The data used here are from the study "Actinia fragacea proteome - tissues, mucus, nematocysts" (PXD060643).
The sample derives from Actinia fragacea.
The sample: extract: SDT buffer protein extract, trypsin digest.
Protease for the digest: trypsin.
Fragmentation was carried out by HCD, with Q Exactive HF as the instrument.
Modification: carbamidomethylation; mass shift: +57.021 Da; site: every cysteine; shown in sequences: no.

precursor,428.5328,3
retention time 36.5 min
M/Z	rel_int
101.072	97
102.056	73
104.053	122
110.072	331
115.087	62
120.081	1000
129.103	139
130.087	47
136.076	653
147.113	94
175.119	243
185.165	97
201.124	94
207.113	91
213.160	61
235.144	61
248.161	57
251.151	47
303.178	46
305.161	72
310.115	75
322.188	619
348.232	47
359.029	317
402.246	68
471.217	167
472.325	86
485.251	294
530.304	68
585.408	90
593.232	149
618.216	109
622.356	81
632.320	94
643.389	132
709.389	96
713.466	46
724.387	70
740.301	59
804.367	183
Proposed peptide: NDIHGDFYFR
Conf.: 0.99
Runners-up: -
Mods: none
Precursor mass error: +2.7 ppm
Explained intensity: 60%
Protein: Uncharacterized protein LOC116297536 (LOC116297536, A0A6P8I1H7)
Measured neutral mass: 1282.577 Da
Specificity: one end was not made by the enzyme
Marked peaks:
175.119 y1
322.188 y2
485.251 y3
632.320 y4
804.367 y6
471.217 y7^2
305.161 y2-NH3
251.151 internal IH
310.115 internal HGD
110.072 immonium H
120.081 immonium F
136.076 immonium Y